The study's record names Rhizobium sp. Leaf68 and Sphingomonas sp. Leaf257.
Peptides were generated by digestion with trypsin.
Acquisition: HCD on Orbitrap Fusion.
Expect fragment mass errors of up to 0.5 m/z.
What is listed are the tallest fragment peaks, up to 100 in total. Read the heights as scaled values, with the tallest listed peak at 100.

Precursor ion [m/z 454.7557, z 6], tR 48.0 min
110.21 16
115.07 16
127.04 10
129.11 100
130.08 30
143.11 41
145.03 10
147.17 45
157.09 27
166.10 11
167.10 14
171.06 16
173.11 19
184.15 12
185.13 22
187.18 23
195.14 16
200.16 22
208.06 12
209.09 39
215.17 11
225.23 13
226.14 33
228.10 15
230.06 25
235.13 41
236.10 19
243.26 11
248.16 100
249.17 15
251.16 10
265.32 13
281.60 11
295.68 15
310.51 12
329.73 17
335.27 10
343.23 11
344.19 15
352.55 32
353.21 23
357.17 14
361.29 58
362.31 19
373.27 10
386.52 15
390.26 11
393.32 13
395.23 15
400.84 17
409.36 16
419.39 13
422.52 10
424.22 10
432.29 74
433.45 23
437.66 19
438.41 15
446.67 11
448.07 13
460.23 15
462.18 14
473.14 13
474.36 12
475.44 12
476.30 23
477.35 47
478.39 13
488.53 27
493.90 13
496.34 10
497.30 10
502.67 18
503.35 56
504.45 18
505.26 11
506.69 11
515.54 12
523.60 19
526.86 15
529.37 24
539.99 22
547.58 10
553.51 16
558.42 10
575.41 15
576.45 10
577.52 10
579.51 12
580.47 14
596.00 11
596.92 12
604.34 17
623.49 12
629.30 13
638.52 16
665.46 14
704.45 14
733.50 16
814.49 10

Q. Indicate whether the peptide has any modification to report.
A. No modifications to list.

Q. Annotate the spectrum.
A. 147.17 y1; 248.16 y2; 361.29 y3; 432.29 y4; 503.35 y5; 604.34 y6; 243.26 b2; 477.35 b4; 704.45 b6; 129.11 y1-H2O; 343.23 y3-H2O; 226.14 b2-NH3; 460.23 b4-NH3; 215.17 a2; 362.31 y3 13C; 433.45 y4 13C; 478.39 b4 13C; 504.45 y5 13C

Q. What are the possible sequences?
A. NKPHLNIGTIGHVDHGKTSLTAAITK [99%]

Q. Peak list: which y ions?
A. y1, y2, y3, y4, y5 and y6.

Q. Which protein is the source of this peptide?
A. Elongation factor Tu (tuf, A0A147J9N6, Sphingomonas sanguinis), residues 9 to 34; the same sequence is also encoded elsewhere (other genes: 1).

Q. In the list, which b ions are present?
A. b2, b4 and b6.